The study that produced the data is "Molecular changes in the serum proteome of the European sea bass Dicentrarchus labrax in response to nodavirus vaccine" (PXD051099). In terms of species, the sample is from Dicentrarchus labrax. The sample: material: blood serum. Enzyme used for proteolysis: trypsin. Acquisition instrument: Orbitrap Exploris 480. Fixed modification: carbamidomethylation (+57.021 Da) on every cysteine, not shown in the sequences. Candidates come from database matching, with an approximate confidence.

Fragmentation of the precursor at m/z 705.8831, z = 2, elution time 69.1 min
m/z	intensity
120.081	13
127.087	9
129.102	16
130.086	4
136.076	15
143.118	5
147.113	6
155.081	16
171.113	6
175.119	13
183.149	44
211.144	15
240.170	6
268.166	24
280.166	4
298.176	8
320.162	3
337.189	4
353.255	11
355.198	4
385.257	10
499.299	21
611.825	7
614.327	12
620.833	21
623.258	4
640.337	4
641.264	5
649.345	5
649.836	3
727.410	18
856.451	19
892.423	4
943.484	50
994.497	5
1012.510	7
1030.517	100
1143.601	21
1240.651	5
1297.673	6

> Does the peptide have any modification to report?
None.

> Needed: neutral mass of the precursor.
Neutral mass: 1409.752 Da; formula: (m/z − 1.00728) × 2.

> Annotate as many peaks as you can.
y1 at 175.12; y3 at 385.26; y4 at 499.30; y5 at 614.33; y6 at 727.41; y7 at 856.45; y8 at 943.48; y9 at 1030.52; y10 at 1143.60; y11 at 1240.65; y11 2+ at 620.83; y12 at 1297.67; y12 2+ at 649.35; b2 at 171.11; b3 at 268.17; y9-H2O at 1012.51; y11-H2O 2+ at 611.83; y12-H2O 2+ at 640.34; a2 at 143.12; a3 at 240.17; internal GP-CO at 127.09; internal GP at 155.08; internal PL-CO at 183.15; internal PL at 211.14; internal PLS-H2O at 280.17; internal PLS at 298.18; internal GPLS at 355.20

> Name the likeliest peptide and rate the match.
LGPLSSELDNPLR
ID confidence: 99%

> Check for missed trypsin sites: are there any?
No missed sites.

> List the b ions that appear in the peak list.
b2 and b3.